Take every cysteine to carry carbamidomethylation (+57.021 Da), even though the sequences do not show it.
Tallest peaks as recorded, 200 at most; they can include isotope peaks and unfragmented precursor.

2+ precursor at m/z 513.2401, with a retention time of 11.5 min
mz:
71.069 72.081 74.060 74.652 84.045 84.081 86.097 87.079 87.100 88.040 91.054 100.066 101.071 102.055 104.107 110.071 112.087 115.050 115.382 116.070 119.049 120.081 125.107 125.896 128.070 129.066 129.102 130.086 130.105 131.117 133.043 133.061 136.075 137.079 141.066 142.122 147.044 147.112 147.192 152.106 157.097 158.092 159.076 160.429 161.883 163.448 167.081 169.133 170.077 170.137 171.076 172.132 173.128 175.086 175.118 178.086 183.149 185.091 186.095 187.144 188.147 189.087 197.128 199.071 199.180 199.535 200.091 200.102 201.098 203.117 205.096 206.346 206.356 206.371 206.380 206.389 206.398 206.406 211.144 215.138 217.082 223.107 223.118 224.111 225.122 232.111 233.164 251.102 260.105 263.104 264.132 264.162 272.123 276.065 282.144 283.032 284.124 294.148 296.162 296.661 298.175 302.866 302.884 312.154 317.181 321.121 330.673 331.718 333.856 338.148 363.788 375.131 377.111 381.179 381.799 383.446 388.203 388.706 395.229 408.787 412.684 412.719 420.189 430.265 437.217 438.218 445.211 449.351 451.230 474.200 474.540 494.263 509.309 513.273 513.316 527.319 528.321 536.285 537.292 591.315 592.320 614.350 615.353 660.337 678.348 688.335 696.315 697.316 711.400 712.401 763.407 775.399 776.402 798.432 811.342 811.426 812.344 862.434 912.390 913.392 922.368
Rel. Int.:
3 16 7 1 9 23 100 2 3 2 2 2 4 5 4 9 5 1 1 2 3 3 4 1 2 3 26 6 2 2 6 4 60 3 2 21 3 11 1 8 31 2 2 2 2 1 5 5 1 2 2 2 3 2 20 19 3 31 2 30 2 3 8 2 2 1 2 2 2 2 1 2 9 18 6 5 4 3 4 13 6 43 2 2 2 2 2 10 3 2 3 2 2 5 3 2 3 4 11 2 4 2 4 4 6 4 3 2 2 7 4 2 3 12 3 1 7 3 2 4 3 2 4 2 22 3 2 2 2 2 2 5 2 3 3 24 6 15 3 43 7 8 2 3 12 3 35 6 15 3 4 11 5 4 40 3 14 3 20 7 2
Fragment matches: 175.118 y1 +R; 338.148 y2 +M(diox); 437.217 y3 +V; 536.285 y4 +V; 696.315 y5 +C; 811.342 y6 +D; 912.390 y7 +T; 215.138 b2 +LT; 688.335 b6; 158.092 y1-NH3; 321.121 y2-NH3; 420.189 y3-NH3; 197.128 b2-H2O; 312.154 b3-H2O; 187.144 a2; 660.337 a6; 375.131 internal-DCV; 377.111 internal-TDC; 474.200 internal-DCVV; 72.081 imm(V); 74.060 imm(T); 86.097 imm(L/I); 88.040 imm(D); 112.087 imm(R-NH3); 133.043 imm(C(cam)); 87.100 imm(L/I) 13C; 188.147 a2 13C; 438.218 y3 13C; 537.292 y4 13C; 697.316 y5 13C; 812.344 y6 13C; 913.392 y7 13C
Sequence: LTDCVVM(diox)R
Chance of being right: 90%
Mods: dioxidation on M7; Monoisotopic mass: 1024.4682 Da; Precursor error: -2.4 ppm; Share of listed intensity explained: 35%; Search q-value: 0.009; Observed mass: 1024.466 Da

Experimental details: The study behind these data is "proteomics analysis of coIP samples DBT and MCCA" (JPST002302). Species of origin: Mus musculus. Experimental condition: genotype: wild type; treatment: IgG control pull-down. The proteins had been digested by trypsin. Measured on Q Exactive (HCD).